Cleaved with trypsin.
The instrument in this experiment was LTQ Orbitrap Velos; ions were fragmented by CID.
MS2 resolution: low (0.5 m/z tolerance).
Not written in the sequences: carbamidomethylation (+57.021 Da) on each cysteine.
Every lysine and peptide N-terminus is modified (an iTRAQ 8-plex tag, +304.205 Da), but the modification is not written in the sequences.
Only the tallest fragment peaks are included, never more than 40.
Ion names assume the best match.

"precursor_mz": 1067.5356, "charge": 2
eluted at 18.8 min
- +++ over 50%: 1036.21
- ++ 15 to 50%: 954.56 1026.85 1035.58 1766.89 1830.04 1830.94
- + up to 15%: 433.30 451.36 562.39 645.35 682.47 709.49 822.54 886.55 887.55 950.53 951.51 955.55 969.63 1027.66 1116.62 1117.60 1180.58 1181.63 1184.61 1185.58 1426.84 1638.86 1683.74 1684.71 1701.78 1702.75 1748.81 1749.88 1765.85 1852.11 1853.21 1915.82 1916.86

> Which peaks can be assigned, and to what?
ion	m/z
y1 +K	451.36
y3 +CA	682.47
y6 +GSQ	954.56
y8 +TE	1184.61
y12	1701.78
b1 +Q	433.30
b2 +E	562.39
b3 +M(ox)	709.49
b4 +L	822.54
b5 +Q	950.53
b7 +TE	1180.58
b12	1683.74
b5 iso1	951.51
y6 iso1	955.55
b7 iso1	1181.63
y8 iso1	1185.58
b12 iso1	1684.71
y12 iso1	1702.75

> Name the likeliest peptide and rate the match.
{"QEM(ox)LQTEGSQCAK": "99%"}

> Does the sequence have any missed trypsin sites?
No missed sites.

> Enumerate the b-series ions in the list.
b1, b2, b3, b4, b5, b7 and b12.

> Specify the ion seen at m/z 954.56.
The peak at m/z 954.56 comes from y6, that is, the last 6 residues (GSQCAK), charge 1+.